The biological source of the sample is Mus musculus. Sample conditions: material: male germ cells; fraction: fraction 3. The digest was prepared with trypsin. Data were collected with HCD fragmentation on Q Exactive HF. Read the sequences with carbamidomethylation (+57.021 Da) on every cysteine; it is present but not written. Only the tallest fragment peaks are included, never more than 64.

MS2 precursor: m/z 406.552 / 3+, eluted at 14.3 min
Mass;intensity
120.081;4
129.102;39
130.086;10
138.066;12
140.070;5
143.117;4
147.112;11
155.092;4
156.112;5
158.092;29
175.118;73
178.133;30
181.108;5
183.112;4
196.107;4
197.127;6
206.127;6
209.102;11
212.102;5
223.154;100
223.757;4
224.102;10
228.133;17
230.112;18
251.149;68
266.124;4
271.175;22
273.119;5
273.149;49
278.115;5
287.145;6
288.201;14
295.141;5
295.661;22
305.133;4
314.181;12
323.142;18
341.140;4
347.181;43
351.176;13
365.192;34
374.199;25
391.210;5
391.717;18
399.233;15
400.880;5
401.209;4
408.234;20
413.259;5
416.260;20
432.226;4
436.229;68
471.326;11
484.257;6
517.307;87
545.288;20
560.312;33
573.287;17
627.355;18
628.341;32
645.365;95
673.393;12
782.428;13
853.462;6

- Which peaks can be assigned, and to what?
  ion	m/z
y1	175.118
y2	288.201
y3	416.260
y4	517.307
y5	645.365
y6	782.428
y6^2	391.717
y7	853.462
y8^2	484.257
b2	251.149
b3	365.192
b4	436.229
b5	573.287
b5^2	287.145
b6^2	351.176
y1-NH3	158.092
y2-NH3	271.175
y3-NH3	399.233
y5-H2O	627.355
y5-NH3	628.341
y5-H2O^2	314.181
b3-H2O	347.181
a2	223.154
a4	408.234
a5	545.288
parent-NH3^3	400.880
AH-CO internal	181.108
AH internal	209.102
QT-H2O internal	212.102
LN internal	228.133
QT internal	230.112
HQ internal	266.124

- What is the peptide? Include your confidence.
  - HLNAHQTQLR	0.99

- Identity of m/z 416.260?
  m/z 416.260: y3, the last 3 residues (QLR), charge 1+.